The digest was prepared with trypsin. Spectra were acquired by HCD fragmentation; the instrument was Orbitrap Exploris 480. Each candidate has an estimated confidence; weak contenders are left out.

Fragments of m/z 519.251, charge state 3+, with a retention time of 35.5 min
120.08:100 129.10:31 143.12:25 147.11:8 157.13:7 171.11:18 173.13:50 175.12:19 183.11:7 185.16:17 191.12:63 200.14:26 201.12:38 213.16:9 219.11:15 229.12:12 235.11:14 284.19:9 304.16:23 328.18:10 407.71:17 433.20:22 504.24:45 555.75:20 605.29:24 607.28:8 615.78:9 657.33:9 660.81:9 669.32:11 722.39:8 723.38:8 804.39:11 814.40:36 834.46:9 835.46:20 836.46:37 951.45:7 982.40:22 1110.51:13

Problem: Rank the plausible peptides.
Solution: AFNIKDDFTAEER
Confidence: 99%

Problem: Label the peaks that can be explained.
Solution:
175.12  y1
304.16  y2
433.20  y3
504.24  y4
605.29  y5
982.40  y8
1110.51  y9
555.75  y9(2+)
669.32  y11(2+)
219.11  b2
804.39  b7
951.45  b8
660.81  y11-NH3(2+)
191.12  a2
120.08  imm F

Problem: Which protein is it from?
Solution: Skp1-related protein (skr-2, G5EDD8), residues 150 to 162.

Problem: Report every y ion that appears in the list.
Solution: y1, y2, y3, y4, y5, y8, y9 and y11.

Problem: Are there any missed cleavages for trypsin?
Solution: Missed cleavage count: 1; located after K5.